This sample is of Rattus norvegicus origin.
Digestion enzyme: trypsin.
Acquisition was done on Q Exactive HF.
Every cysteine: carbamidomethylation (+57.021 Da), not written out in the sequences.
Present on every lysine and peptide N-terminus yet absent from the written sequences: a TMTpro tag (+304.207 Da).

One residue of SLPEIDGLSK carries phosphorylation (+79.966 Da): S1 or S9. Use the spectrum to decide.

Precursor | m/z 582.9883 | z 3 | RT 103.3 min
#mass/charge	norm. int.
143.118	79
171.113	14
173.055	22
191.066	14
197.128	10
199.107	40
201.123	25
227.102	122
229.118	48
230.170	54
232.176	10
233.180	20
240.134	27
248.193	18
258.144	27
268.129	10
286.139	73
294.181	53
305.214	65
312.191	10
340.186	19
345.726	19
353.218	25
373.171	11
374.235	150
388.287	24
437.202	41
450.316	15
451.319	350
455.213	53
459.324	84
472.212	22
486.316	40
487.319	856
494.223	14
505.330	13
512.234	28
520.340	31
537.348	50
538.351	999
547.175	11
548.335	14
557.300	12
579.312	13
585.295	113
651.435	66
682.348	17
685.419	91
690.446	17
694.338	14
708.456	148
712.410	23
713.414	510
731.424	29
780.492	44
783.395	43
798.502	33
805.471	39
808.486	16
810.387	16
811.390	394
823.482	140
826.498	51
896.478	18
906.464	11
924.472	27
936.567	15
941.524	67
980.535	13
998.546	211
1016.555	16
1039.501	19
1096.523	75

Modification site S1, peptide S[+79.9663]LPEIDGLSK. Localization to S1 is in line with y2 at 538.351, y4 at 708.456 and b4 at 811.390; localization to S9 is not.

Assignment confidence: 99%
Peak annotations: 538.351 [y2]; 487.319 [b2-H3PO4]; 713.414 [b4-H3PO4]; 811.390 [b4]; 451.319 [y1]; 998.546 [b7-H3PO4]; 708.456 [y4]; 823.482 [y5]; 227.102 [internal-PE]; 585.295 [b2]; 143.118 [internal-GL-CO]; 1096.523 [b7]; 286.139 [internal-IDG]; 941.524 [b6-H3PO4]; 651.435 [y3]; 305.214 [whole tag]; 455.213 [internal-PEID]; 826.498 [b5-H3PO4]; 229.118 [internal-ID]; 783.395 [a4]; 199.107 [internal-PE-CO]; 805.471 [y5-H2O]; 520.340 [y2-H2O]; 512.234 [internal-PEIDG]; 924.472 [b5]; 240.134 [internal-GLS-H2O]; 258.144 [internal-GLS]; 201.123 [internal-LS]; 173.055 [internal-DG]; 472.212 [b1]; 340.186 [internal-LPE]; 345.726 [y4-H2O++]; 1039.501 [b6]; 896.478 [a5]; 682.348 [b3]; 690.446 [y4-H2O]; 936.567 [y6]; 171.113 [internal-GL]; 557.300 [a2]; 906.464 [b5-H2O]; 373.171 [internal-DGLS]